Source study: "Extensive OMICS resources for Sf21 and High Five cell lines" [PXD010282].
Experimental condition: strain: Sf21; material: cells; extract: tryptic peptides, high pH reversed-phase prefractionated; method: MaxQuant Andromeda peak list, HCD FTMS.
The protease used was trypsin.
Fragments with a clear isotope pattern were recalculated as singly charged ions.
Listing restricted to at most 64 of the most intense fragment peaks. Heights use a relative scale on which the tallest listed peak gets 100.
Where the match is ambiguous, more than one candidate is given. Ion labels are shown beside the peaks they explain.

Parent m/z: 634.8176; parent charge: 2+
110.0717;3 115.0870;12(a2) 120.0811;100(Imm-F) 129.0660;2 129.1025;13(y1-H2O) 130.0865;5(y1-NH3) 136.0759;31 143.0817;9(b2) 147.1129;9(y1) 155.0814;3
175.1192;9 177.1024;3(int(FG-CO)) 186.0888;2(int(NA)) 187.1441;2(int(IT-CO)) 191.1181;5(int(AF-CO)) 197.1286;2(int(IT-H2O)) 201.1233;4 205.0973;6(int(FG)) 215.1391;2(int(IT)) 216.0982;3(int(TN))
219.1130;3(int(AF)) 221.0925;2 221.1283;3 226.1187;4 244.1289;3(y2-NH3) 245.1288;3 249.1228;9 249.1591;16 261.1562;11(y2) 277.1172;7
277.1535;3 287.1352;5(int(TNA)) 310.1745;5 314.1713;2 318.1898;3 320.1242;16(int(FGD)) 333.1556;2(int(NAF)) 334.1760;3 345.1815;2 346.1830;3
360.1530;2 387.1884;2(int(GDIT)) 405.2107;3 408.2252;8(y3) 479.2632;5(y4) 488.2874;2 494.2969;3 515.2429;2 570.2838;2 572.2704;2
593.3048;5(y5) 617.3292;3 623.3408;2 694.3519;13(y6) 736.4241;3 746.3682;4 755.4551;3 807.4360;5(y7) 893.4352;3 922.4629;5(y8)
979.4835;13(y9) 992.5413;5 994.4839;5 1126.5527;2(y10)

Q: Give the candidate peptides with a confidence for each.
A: AAFGDITNAFNK
How sure: almost certain, 99%
Next best: none close